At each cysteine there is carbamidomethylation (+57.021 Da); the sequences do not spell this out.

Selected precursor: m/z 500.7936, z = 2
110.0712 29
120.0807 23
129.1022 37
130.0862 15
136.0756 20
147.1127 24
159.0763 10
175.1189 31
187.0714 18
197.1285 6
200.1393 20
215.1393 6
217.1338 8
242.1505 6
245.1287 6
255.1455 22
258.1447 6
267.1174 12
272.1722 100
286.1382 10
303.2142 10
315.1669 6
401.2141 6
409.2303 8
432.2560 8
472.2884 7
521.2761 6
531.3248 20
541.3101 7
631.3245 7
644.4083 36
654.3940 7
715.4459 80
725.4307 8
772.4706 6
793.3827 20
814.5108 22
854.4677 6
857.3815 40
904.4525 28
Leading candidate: DAVALVEKR [0.99]
Mods: none; Molecular formula: C43H77N13O14; Calculated monoisotopic mass: 999.5713 Da; Precursor error: +1.4 ppm; Share of listed intensity explained: 34%; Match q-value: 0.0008; Neutral mass: 999.573 Da; Peptide ends: one end was not made by the enzyme; Stretches of unproven order: D1-A2
Labelled peaks: 159.0763 -> a2 | 175.1189 -> y1 | 187.0714 -> b2 | 242.1505 -> int(AVA) | 258.1447 -> a3 | 286.1382 -> b3 | 303.2142 -> y2 | 432.2560 -> y3 | 531.3248 -> y4 | 644.4083 -> y5 | 715.4459 -> y6 | 814.5108 -> y7

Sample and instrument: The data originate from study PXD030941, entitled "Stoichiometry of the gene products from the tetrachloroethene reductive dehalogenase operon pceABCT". Digestion of the proteins employed trypsin. MS instrument: Orbitrap Exploris 480.